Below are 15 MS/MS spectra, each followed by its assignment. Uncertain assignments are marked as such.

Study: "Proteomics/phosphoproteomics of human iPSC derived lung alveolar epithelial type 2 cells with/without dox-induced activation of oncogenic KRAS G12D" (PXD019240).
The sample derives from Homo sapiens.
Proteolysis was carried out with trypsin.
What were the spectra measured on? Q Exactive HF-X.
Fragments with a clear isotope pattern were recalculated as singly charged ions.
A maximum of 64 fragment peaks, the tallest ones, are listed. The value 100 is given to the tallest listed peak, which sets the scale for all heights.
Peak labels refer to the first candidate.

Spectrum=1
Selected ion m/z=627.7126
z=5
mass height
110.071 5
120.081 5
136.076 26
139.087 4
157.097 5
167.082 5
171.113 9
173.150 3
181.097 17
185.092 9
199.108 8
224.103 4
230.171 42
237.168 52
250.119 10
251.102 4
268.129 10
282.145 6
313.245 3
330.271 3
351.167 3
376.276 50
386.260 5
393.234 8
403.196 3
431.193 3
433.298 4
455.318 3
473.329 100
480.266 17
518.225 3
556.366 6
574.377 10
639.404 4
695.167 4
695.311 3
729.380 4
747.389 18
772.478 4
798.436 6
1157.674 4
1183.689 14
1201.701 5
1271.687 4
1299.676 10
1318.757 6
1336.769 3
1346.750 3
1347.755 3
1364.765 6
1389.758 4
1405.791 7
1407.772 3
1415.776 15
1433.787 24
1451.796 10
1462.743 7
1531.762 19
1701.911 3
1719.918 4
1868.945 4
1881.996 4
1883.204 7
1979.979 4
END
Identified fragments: 136.076 imm(Y), 157.097 int(SP-CO), 167.082 int(SP-H2O), 171.113 int(PT-CO), 181.097 int(PT-H2O), 185.092 int(SP), 199.108 int(PT), 230.171 tag ion, 237.168 y2²⁺, 251.102 int(YS), 376.276 y1, 393.234 b1, 455.318 y2-H2O, 473.329 y2, 480.266 b2, 556.366 y3-H2O, 574.377 y3, 747.389 b5-H3PO4, 772.478 y5, 1201.701 b7-H3PO4, 1271.687 a7, 1299.676 b7, 1364.765 b8-H3PO4, 1451.796 b9-H3PO4, 1462.743 b8, 1531.762 b9-H2O
Match: (tmt)-YSPTS(ph)PK(tmt)YSPTSPTYS(ph)PTTPK(tmt)
How sure: 0.35
Could also be: (tmt)-YSPTS(ph)PK(tmt)YSPTS(ph)PTYSPTTPK(tmt), 0.25; (tmt)-YSPT(ph)SPK(tmt)YSPTSPTYS(ph)PTTPK(tmt), 0.10; (tmt)-YSPTS(ph)PK(tmt)YS(ph)PTSPTYSPTTPK(tmt), 0.10; another sequence or form, 0.20
The fragments leave the site open.
Observed mass: 3133.527 Da

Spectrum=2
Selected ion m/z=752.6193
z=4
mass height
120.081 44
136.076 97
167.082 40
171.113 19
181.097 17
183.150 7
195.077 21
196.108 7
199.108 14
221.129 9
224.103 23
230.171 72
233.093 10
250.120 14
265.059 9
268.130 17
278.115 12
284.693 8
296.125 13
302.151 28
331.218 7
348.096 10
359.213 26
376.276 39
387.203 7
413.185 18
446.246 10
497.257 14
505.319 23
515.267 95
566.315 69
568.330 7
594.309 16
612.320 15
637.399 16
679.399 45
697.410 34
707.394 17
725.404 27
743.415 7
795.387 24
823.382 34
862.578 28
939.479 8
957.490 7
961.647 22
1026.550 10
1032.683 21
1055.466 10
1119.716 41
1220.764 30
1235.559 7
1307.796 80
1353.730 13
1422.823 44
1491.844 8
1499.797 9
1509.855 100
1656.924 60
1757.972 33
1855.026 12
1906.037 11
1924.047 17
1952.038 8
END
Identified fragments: 120.081 imm(F), 136.076 imm(Y), 171.113 int(AV), 181.097 int(PT-H2O), 199.108 int(PT), 230.171 tag ion, 265.059 int(S(ph)P), 331.218 a1, 359.213 b1, 376.276 y1, 446.246 b2, 505.319 y2, 515.267 b3-H3PO4, 612.320 b4-H3PO4, 725.404 b5-H3PO4, 795.387 a5, 823.382 b5, 862.578 y3, 961.647 y4, 1032.683 y5, 1055.466 b7-H3PO4, 1119.716 y6, 1220.764 y7, 1307.796 y8, 1422.823 y9, 1491.844 y10-H2O, 1509.855 y10, 1656.924 y11, 1757.972 y12, 1855.026 y13, 1924.047 y14-H3PO4
Match: (tmt)-ESS(ph)PLYS(ph)PTFSDSTSAVK(tmt)EK(tmt)
How sure: 0.90
Modified residues: a TMT 6/10/11-plex tag on the N-terminus, phosphorylation on S3, phosphorylation on S7, a TMT 6/10/11-plex tag on K18 and a TMT 6/10/11-plex tag on K20; Share of listed intensity explained: 67%; Cleavages seen: 16 of 19; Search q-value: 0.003; Observed mass: 3006.448 Da; Residues whose order the peaks leave open: S3-L5, Y6-S7

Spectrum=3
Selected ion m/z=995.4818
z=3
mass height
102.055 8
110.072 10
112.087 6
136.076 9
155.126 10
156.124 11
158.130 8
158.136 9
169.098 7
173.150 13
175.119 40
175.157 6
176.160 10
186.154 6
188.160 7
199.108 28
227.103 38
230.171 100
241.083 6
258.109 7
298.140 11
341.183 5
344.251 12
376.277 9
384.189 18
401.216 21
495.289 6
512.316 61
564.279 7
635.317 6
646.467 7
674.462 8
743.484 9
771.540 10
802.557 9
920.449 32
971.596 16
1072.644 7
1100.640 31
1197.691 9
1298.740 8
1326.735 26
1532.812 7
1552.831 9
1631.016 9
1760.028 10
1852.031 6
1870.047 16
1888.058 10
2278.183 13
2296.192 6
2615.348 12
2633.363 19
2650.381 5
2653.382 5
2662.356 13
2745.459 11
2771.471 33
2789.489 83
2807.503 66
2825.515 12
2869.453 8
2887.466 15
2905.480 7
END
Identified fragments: 102.055 imm(E), 112.087 imm(R-NH3), 136.076 imm(Y), 175.119 y1, 230.171 tag ion, 384.189 y3-NH3, 401.216 y3, 512.316 b3-H3PO4, 564.279 y4, 635.317 y5, 920.449 y8
Match: (tmt)-RGS(ph)PT(ph)TGFIEQK(tmt)GSPTSAYPER
How sure: 0.30
Could also be: (tmt)-RGS(ph)PTT(ph)GFIEQK(tmt)GSPTSAYPER, 0.30; (tmt)-RGS(ph)PTTGFIEQK(tmt)GS(ph)PTSAYPER, 0.25; another sequence or form, 0.15
The fragments leave the site open.
Observed mass: 2983.424 Da

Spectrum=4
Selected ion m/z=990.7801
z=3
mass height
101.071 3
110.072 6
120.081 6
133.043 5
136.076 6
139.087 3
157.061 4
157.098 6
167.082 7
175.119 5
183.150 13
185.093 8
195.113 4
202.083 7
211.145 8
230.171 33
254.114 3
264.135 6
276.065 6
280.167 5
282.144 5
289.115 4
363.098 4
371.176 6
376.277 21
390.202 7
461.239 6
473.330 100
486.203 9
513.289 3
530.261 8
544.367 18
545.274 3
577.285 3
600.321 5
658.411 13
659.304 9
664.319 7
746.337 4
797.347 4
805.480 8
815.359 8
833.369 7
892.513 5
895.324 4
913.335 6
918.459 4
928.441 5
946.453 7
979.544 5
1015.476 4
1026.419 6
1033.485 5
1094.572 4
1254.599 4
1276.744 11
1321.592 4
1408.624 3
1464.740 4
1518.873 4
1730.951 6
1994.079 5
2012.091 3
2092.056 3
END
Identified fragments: 120.081 imm(F), 133.043 imm(C(cam)), 157.098 int(SP-CO), 167.082 int(SP-H2O), 183.150 int(PL-CO), 185.093 int(SP), 202.083 int(SN), 211.145 int(PL), 230.171 tag ion, 276.065 int(C(cam)D), 289.115 int(SSN), 363.098 int(C(cam)DS), 371.176 int(PLC(cam)), 376.277 y1, 390.202 b1, 461.239 b2, 473.330 y2, 486.203 int(PLC(cam)D), 530.261 b3-H3PO4, 544.367 y3, 658.411 y4, 659.304 b4-H3PO4, 746.337 b5-H3PO4, 805.480 y5, 833.369 b6-H3PO4, 892.513 y6, 913.335 b6-H2O, 946.453 b7-H3PO4, 979.544 y7, 1026.419 b7-H2O, 1033.485 b8-H3PO4, 1094.572 y8, 1254.599 y9, 1321.592 b11-H3PO4, 1408.624 b12-H3PO4, 1464.740 y11
Match: (tmt)-C(cam)AS(ph)ESSISSSNSPLC(cam)DSSFNAPK(tmt)
How sure: 0.90
Could also be: (tmt)-C(cam)ASES(ph)SISSSNSPLC(cam)DSSFNAPK(tmt), 0.05
The fragments leave the site open.
Modified residues: a TMT 6/10/11-plex tag on the N-terminus, carbamidomethylation on C1, phosphorylation on S3, carbamidomethylation on C15 and a TMT 6/10/11-plex tag on K23; Share of listed intensity explained: 74%; Cleavages seen: 12 of 22; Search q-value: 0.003; Observed mass: 2969.318 Da; Residues whose order the peaks leave open: S3-S12, P13-L14

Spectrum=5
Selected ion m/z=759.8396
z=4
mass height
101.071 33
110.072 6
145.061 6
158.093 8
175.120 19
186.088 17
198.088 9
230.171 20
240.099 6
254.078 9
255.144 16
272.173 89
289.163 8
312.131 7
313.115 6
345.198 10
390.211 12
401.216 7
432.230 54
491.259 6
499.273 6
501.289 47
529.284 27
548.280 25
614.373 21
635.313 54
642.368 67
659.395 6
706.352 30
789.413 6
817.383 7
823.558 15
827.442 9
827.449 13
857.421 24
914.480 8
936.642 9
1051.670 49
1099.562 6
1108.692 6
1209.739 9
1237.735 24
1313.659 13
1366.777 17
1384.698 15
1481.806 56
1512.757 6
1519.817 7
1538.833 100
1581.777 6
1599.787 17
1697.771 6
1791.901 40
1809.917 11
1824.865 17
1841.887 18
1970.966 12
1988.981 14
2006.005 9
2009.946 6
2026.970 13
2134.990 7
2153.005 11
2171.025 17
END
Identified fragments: 101.071 imm(Q), 110.072 imm(H), 158.093 y1-NH3, 175.120 y1, 230.171 tag ion, 289.163 y3, 390.211 y4, 491.259 y5, 548.280 y6, 635.313 y7, 706.352 y8, 817.383 y9-NH3, 823.558 b3, 936.642 b4, 1051.670 b5, 1108.692 b6, 1209.739 a7, 1237.735 b7, 1366.777 b8, 1481.806 b9, 1538.833 b10, 1809.917 b13-H3PO4
Match: (tmt)-VK(tmt)HLDGEEDGSS(ph)DQS(ph)QASGTTGGR
How sure: 0.50
Could also be: (tmt)-VK(tmt)HLDGEEDGS(ph)SDQS(ph)QASGTTGGR, 0.35; (tmt)-VK(tmt)HLDGEEDGS(ph)S(ph)DQSQASGTTGGR, 0.10
The fragments leave the site open.
Observed mass: 3035.329 Da

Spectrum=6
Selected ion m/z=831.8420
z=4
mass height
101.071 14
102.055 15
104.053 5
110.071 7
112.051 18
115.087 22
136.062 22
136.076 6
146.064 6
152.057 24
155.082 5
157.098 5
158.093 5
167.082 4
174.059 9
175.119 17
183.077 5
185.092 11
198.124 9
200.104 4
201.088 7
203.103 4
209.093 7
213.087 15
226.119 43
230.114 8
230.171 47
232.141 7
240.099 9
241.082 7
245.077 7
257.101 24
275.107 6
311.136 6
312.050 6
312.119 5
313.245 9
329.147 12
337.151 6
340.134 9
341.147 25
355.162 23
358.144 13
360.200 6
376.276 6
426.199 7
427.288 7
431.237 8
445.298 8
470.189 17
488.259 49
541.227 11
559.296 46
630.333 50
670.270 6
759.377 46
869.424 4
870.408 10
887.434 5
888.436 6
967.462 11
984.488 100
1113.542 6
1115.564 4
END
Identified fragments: 101.071 imm(Q), 102.055 imm(E), 104.053 imm(M), 146.064 a1, 158.093 y1-NH3, 174.059 b1, 175.119 y1, 183.077 int(EA-H2O), 185.092 int(PD-CO), 198.124 int(PQ-CO), 200.104 int(AQ), 201.088 int(EA), 203.103 int(TT), 213.087 int(PD), 226.119 int(PQ), 230.171 tag ion, 232.141 y2, 275.107 b2, 311.136 int(QEA-H2O), 329.147 int(QEA), 337.151 int(EPQ-H2O), 341.147 int(PDQ), 355.162 int(EPQ), 358.144 b3-H2O, 360.200 y3, 426.199 int(AEPQ), 431.237 y4, 470.189 int(PDQE), 488.259 y5, 541.227 int(PDQEA), 559.296 y6, 630.333 y7, 670.270 int(PDQEAE), 759.377 y8, 869.424 y9-H2O, 870.408 y9-NH3, 887.434 y9, 888.436 y9 iso1, 967.462 y10-NH3, 984.488 y10
Match: (ac)-MTTES(ph)GSDSES(ph)K(tmt)PDQEAEPQEAAGAQGR
How sure: 0.10
Could also be: (ac)-MTT(ph)ESGSDSES(ph)K(tmt)PDQEAEPQEAAGAQGR, 0.10; (ac)-MTTESGS(ph)DSES(ph)K(tmt)PDQEAEPQEAAGAQGR, 0.10; (ac)-MTTESGSDS(ph)ES(ph)K(tmt)PDQEAEPQEAAGAQGR, 0.10; another sequence or form, 0.60
The fragments leave the site open.
Observed mass: 3323.339 Da

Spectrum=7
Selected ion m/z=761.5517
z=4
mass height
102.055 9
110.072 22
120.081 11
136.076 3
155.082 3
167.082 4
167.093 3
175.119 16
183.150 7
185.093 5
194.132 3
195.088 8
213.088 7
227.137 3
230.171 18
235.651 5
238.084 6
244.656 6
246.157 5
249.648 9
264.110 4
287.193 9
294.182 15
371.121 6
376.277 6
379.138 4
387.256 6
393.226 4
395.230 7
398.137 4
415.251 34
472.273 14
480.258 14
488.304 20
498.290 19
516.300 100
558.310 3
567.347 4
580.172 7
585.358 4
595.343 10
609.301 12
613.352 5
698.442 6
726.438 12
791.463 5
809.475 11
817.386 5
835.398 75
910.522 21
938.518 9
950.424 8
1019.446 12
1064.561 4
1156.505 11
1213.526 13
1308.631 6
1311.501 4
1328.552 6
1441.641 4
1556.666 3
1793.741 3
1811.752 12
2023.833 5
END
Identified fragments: -
Match: unidentified
Observed mass: 3042.178 Da

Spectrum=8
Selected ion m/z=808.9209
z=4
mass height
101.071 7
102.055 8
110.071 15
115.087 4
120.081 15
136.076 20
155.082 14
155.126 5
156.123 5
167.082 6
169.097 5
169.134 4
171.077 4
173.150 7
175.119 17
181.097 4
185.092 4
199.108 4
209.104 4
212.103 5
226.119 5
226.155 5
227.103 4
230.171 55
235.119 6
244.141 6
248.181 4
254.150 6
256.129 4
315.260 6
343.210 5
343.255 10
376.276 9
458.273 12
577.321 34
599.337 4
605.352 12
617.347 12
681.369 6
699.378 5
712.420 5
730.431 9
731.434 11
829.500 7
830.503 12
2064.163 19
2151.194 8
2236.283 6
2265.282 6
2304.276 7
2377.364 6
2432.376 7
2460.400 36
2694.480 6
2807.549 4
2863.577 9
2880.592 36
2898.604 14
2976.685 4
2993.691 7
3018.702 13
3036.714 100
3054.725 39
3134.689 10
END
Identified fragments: 101.071 imm(Q), 102.055 imm(E), 110.071 imm(H), 120.081 imm(F), 175.119 y1, 230.171 tag ion, 244.141 y2-H3PO4, 315.260 a1, 343.210 y3-H3PO4, 343.255 b1, 577.321 y5-H3PO4, 605.352 b3, 2064.163 b12, 2151.194 b13, 2377.364 b15, 2460.400 b16-H3PO4
Match: (tmt)-IFDEAK(tmt)TAQEK(tmt)DSLIT(ph)PHVS(ph)R
How sure: 0.85
Could also be: another sequence or form, 0.15
Modified residues: a TMT 6/10/11-plex tag on the N-terminus, a TMT 6/10/11-plex tag on K6, a TMT 6/10/11-plex tag on K11, phosphorylation on T16 and phosphorylation on S20; Share of listed intensity explained: 34%; Cleavages seen: 6 of 20; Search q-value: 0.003; Observed mass: 3231.654 Da; Residues whose order the peaks leave open: F2-D3, E4-D12, T16-S20

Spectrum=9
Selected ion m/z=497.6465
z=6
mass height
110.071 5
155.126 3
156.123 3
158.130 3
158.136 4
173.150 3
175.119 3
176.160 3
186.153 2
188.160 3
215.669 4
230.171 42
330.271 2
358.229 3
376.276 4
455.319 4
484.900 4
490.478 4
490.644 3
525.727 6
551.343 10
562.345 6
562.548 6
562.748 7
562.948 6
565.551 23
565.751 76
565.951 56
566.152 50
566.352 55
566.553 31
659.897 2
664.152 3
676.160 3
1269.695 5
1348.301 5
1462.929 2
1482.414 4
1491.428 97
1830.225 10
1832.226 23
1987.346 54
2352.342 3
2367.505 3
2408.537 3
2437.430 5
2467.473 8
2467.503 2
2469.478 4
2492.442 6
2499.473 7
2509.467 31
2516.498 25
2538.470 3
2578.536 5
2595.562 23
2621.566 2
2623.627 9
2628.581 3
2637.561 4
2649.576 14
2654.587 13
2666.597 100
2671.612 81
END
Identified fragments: -
Match: none found
Observed mass: 2979.835 Da

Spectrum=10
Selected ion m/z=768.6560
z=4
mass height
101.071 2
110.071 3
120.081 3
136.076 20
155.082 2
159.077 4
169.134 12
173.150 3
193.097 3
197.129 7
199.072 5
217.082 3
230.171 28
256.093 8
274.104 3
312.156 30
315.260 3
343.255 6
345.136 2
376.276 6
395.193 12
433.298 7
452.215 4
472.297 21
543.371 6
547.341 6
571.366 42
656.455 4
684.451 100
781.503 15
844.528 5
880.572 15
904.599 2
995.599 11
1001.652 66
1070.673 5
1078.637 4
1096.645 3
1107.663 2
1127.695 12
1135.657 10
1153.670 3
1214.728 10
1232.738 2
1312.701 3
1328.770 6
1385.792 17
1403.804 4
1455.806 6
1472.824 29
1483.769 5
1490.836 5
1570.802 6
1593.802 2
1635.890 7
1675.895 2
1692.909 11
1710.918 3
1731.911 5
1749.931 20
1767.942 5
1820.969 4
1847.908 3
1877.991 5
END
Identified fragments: 136.076 imm(Y), 159.077 int(TG), 169.134 int(PV-CO), 197.129 int(PV), 199.072 int(DT-H2O), 217.082 int(DT), 230.171 tag ion, 256.093 int(DTG-H2O), 274.104 int(DTG), 312.156 int(PVD), 315.260 a1, 343.255 b1, 376.276 y1, 433.298 y2, 472.297 b2, 543.371 a3, 547.341 y3, 571.366 b3, 656.455 a4, 684.451 b4, 781.503 b5, 880.572 b6, 904.599 y4, 995.599 b7, 1001.652 y5, 1070.673 y6-H3PO4, 1078.637 b8-H2O, 1096.645 b8, 1127.695 y7-H3PO4, 1135.657 b9-H2O, 1153.670 b9, 1214.728 y8-H3PO4, 1312.701 y8, 1328.770 y9-H3PO4, 1385.792 y10-H3PO4, 1472.824 y11-H3PO4, 1483.769 y10, 1570.802 y11, 1635.890 y12-H3PO4, 1692.909 y13-H3PO4, 1749.931 y14-H3PO4, 1820.969 y15-H3PO4, 1847.908 y14, 1877.991 y16-H3PO4
Match: (tmt)-IEVLPVDTGAGGYSGNSGS(ph)PK(tmt)NGK(tmt)
How sure: 0.98
Modified residues: a TMT 6/10/11-plex tag on the N-terminus, phosphorylation on S19, a TMT 6/10/11-plex tag on K21 and a TMT 6/10/11-plex tag on K24; Share of listed intensity explained: 89%; Cleavages seen: 18 of 23; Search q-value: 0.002; Observed mass: 3070.595 Da; Residues whose order the peaks leave open: G11-Y13, G15-N16, S17-S19

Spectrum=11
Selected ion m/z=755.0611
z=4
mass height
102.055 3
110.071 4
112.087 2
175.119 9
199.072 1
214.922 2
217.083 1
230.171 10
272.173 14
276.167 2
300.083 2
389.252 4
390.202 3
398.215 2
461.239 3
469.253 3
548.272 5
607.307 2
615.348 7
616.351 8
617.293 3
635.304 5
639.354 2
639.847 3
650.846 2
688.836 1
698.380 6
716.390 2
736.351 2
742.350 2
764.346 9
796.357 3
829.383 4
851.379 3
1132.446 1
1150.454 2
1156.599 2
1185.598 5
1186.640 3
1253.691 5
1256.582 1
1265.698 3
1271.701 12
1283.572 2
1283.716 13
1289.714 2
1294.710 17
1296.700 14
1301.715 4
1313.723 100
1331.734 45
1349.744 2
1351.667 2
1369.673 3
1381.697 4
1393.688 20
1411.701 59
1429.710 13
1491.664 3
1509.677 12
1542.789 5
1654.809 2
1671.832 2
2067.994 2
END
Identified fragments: 102.055 imm(E), 112.087 imm(R-NH3), 175.119 y1, 230.171 tag ion, 272.173 y2, 390.202 b1, 398.215 y4-H3PO4, 461.239 b2, 469.253 y5-H3PO4, 548.272 b3, 607.307 a4, 617.293 b4-H2O, 635.304 b4, 650.846 y11-H3PO4²⁺, 736.351 a5, 742.350 y8-H3PO4, 764.346 b5, 829.383 y9-H3PO4, 851.379 b6, 1150.454 b9-H3PO4, 1186.640 y10-H3PO4, 1542.789 y13-H3PO4, 1671.832 y14-H3PO4
Match: (tmt)-C(cam)ASSESDS(ph)DENQNK(tmt)SGSEAGS(ph)PR
How sure: 0.90
Could also be: (tmt)-C(cam)ASSES(ph)DSDENQNK(tmt)SGSEAGS(ph)PR, 0.05
The fragments leave the site open.
Modified residues: a TMT 6/10/11-plex tag on the N-terminus, carbamidomethylation on C1, phosphorylation on S8, a TMT 6/10/11-plex tag on K14 and phosphorylation on S21; Share of listed intensity explained: 20%; Cleavages seen: 8 of 22; Observed mass: 3016.215 Da; Residues whose order the peaks leave open: D7-S21

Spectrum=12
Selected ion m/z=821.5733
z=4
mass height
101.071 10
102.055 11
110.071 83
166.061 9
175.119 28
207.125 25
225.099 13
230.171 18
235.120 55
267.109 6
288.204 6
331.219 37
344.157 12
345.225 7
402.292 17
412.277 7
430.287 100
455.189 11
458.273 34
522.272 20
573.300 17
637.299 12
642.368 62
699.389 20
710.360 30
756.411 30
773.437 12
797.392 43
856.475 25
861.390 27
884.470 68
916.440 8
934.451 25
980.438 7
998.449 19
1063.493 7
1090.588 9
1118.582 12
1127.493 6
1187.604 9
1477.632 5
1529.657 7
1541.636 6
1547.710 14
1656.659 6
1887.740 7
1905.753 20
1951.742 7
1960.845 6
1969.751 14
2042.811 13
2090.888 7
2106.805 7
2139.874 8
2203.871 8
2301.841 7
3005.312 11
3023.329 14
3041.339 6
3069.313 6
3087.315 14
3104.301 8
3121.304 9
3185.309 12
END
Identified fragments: -
Match: not identified
Observed mass: 3282.264 Da

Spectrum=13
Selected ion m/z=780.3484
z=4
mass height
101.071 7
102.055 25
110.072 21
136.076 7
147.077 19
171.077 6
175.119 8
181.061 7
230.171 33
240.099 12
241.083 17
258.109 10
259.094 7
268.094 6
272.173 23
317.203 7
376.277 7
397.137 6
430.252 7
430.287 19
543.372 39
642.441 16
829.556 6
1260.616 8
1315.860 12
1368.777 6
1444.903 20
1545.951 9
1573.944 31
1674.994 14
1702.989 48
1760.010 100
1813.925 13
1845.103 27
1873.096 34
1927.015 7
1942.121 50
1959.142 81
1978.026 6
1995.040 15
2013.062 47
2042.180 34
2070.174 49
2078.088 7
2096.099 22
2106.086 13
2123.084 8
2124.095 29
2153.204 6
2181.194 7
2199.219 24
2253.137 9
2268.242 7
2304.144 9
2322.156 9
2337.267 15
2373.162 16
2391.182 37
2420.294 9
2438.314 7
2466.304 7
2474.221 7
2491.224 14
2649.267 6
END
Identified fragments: -
Match: none found
Observed mass: 3117.364 Da

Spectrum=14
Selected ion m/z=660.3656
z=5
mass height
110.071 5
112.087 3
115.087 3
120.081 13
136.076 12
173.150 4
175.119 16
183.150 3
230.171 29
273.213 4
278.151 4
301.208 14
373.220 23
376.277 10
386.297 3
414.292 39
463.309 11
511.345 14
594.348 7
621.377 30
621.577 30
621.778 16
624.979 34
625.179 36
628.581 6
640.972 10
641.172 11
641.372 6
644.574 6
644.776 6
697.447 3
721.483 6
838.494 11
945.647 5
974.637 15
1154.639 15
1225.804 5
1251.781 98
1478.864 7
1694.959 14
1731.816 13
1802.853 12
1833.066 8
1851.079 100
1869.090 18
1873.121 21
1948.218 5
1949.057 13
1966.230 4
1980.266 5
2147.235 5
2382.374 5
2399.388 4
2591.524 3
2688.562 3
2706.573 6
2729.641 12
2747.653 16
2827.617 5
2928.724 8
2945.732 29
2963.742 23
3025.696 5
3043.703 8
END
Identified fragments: 112.087 imm(R-NH3), 175.119 y1, 230.171 tag ion, 273.213 a1, 301.208 b1, 373.220 y3, 386.297 a2, 414.292 b2, 511.345 b3, 697.447 int(PK(tmt)LE), 721.483 b5, 974.637 b7, 1154.639 y8-H3PO4, 1251.781 b10-H3PO4, 1851.079 y12-H3PO4, 1948.218 b14-H3PO4, 1949.057 y12, 2827.617 b19-H3PO4, 3025.696 b21-H3PO4
Match: (tmt)-ALPPLPRPPT(ph)PK(tmt)LEPK(tmt)EES(ph)PTR
How sure: 0.90
Modified residues: a TMT 6/10/11-plex tag on the N-terminus, phosphorylation on T10, a TMT 6/10/11-plex tag on K12, a TMT 6/10/11-plex tag on K16 and phosphorylation on S19; Share of listed intensity explained: 45%; Cleavages seen: 8 of 21; Observed mass: 3296.792 Da; Residues whose order the peaks leave open: P4-L5, P6-R7, P8-T10, P11-S19, P20-T21

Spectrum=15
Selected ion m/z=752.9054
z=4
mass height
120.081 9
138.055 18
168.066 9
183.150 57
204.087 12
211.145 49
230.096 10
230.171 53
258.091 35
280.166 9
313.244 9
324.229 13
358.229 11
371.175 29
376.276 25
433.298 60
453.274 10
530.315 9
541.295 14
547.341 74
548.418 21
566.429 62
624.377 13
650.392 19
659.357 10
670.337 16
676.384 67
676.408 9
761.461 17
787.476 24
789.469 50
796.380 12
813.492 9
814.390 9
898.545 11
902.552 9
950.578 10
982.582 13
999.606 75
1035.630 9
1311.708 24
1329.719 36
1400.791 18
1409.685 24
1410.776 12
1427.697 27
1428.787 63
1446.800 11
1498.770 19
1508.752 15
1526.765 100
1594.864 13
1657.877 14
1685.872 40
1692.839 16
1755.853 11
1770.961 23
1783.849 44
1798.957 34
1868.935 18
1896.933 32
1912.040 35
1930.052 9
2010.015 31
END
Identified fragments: 183.150 int(LP-CO), 211.145 int(LP), 230.096 int(PC(cam)-CO), 230.171 tag ion, 258.091 int(PC(cam)), 324.229 int(ILP), 358.229 b1, 371.175 int(PC(cam)I), 376.276 y1, 433.298 y2, 453.274 int(PIIE), 530.315 y3-NH3, 541.295 b3-H3PO4, 547.341 y3, 659.357 y4-NH3, 670.337 b4-H3PO4, 676.384 y4, 789.469 y5, 814.390 b6-H3PO4, 902.552 y6, 982.582 y7-NH3, 999.606 y7, 1329.719 b9-H3PO4, 1409.685 b9-H2O, 1427.697 b9, 1428.787 b10-H3PO4, 1498.770 a10, 1508.752 b10-H2O, 1526.765 b10, 1685.872 b12-H3PO4, 1755.853 a12, 1783.849 b12, 1798.957 b13-H3PO4, 1868.935 a13, 1896.933 b13, 1912.040 b14-H3PO4, 2010.015 b14
Match: (tmt)-QNS(ph)EGSASK(tmt)VPC(cam)ILPIIENGK(tmt)
How sure: 0.95
Modified residues: a TMT 6/10/11-plex tag on the N-terminus, phosphorylation on S3, a TMT 6/10/11-plex tag on K9, carbamidomethylation on C12 and a TMT 6/10/11-plex tag on K21; Share of listed intensity explained: 74%; Cleavages seen: 12 of 20; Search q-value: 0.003; Observed mass: 3007.592 Da; Residues whose order the peaks leave open: N2-K9, P11-C12